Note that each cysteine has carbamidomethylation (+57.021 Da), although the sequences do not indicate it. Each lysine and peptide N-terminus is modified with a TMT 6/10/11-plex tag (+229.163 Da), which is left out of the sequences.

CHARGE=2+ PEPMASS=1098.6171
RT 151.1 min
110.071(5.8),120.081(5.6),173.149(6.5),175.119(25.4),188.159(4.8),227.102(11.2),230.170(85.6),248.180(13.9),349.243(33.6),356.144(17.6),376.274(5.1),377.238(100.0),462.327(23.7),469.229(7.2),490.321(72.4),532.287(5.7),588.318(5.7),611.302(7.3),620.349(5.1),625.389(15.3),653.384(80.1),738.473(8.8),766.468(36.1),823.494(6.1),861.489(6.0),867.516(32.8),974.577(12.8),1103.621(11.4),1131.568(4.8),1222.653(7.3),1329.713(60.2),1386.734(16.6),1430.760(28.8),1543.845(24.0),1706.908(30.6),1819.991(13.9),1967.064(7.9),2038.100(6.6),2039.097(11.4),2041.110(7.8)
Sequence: FIYITPEELAAVANFIR
Match probability: 99%
Other candidates: none
Modified residues: only the fixed ones
Chemical formula: C102[13C]4H163N22[15N]O27
Calculated monoisotopic mass: 2195.2193 Da
Precursor mass error: +0.1 ppm
Intensity explained: 88%
Bond coverage: 10 of 16
Source protein: DDRGK domain-containing protein 1 (Ddrgk1, Q80WW9)
Organism: Mus musculus
Observed mass: 2195.220 Da
Order taken from the database: P6-E7, A10-V12, A13-I16
Assignments: 120.081 (imm F); 175.119 (y1); 227.102 (internal PE); 230.170 (intact tag); 349.243 (a1); 356.144 (internal PEE); 377.238 (b1); 462.327 (a2); 469.229 (internal PEEL); 490.321 (b2); 532.287 (y4-NH3); 611.302 (internal PEELAA); 620.349 (y5); 625.389 (a3); 653.384 (b3); 738.473 (a4); 766.468 (b4); 861.489 (y8); 867.516 (b5); 974.577 (y9); 1103.621 (y10); 1222.653 (b8); 1329.713 (y12); 1430.760 (y13); 1543.845 (y14); 1706.908 (y15); 1819.991 (y16)

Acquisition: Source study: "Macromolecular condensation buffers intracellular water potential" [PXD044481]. Sample species: Mus musculus. Conditions of this sample: material: primary lung fibroblasts; tmt channels: control, hypoosmotic, hyperosmotic, low temperature, high temperature (duplicates) mixed in one run. The sample was digested using trypsin. Fragmentation by HCD; spectra measured on Q Exactive.